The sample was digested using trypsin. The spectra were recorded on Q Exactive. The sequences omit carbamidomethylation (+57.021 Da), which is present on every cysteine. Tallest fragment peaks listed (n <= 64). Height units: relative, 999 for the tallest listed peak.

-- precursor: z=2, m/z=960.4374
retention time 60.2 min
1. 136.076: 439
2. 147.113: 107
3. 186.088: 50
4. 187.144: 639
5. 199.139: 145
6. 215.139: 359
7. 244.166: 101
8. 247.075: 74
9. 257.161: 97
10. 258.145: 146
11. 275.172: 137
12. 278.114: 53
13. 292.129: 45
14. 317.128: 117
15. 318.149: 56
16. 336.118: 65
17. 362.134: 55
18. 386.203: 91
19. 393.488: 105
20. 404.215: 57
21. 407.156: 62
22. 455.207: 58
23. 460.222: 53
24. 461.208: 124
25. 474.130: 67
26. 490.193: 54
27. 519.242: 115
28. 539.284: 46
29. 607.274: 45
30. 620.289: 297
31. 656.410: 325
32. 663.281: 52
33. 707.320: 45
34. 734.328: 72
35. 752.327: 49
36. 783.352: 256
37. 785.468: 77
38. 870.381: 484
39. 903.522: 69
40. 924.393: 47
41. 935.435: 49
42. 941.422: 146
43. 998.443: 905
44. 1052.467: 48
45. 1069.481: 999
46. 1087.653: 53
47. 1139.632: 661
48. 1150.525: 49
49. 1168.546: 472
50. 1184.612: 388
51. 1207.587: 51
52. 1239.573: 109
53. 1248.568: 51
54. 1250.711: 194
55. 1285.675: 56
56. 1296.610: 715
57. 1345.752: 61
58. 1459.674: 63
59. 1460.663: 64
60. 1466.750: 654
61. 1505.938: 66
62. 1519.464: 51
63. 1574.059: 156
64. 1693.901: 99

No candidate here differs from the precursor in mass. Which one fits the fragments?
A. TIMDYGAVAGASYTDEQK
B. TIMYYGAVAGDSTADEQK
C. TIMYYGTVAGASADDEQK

A.

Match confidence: 99%
Interpreted peaks: 136.076 (imm Y) | 147.113 (y1) | 187.144 (a2) | 215.139 (b2) | 247.075 (int. MD) | 257.161 (y2-H2O) | 258.145 (y2-NH3) | 275.172 (y2) | 292.129 (int. YGA) | 336.118 (int. DYG) | 386.203 (y3-H2O) | 404.215 (y3) | 407.156 (int. DYGA) | 461.208 (b4) | 519.242 (y4) | 620.289 (y5) | 663.281 (b6-H2O) | 752.327 (b7) | 783.352 (y6) | 870.381 (y7) | 924.393 (y8-NH3) | 941.422 (y8) | 998.443 (y9) | 1069.481 (y10) | 1168.546 (y11) | 1296.610 (y13) | 1459.674 (y14)